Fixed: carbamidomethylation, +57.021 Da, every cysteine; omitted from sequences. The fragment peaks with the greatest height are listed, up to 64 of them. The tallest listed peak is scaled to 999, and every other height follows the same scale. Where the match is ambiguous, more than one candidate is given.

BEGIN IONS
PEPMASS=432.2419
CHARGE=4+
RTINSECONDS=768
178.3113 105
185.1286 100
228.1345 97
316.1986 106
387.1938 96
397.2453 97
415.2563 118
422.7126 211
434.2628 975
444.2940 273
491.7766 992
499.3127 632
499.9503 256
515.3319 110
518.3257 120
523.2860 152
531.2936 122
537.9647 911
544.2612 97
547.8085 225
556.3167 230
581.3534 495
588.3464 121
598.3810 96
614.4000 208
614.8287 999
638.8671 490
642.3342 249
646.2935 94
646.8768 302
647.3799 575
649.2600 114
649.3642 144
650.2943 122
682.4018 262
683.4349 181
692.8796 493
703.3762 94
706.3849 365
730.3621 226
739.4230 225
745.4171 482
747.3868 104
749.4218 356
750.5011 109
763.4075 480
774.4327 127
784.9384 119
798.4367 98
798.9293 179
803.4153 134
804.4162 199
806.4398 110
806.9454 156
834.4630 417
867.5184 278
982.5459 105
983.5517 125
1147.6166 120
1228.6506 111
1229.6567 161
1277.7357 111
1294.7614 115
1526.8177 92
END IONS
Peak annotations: {"y4": 515.33, "y5": 614.40, "y9^2": 531.29, "z4": 499.31, "z5": 598.38, "z6": 745.42, "z9^2": 523.29, "z11^2": 642.33, "z12^2": 706.38, "z13^2": 763.41, "z14^2": 798.93, "b2": 185.13, "c3": 316.20, "c4": 444.29, "c5": 581.35, "c6": 682.40, "c7": 739.42, "c8": 867.52, "c8^2": 434.26, "c9": 982.55, "c9^2": 491.78, "c11": 1228.65, "c11^2": 614.83, "c12^2": 692.88, "c13^2": 749.42, "c13^3": 499.95, "c14^2": 806.44, "c14^3": 537.96, "y2-H2O": 228.13, "z10+H": 1147.62, "z13+H": 1526.82, "c14^2 13C": 806.95, "c9 13C": 983.55, "c11 13C": 1229.66}
Candidate peptides: {"IANKHTGKDM[+15.9949]VRINL": "99%"}
PTMs: oxidation on M10 | Elemental formula: C73H128N24O22S | Cleavages seen: 14 of 14 | Protein: Pro-epidermal growth factor (EGF, P01133) | Location: 271-285 | Precursor neutral mass: 1724.938 Da | Order not shown by the fragments: none

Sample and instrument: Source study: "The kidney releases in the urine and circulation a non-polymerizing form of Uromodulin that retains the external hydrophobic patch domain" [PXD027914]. The sample was taken from Homo sapiens. The proteins underwent chymotrypsin digestion. Tandem mass spectra were obtained by EThcD.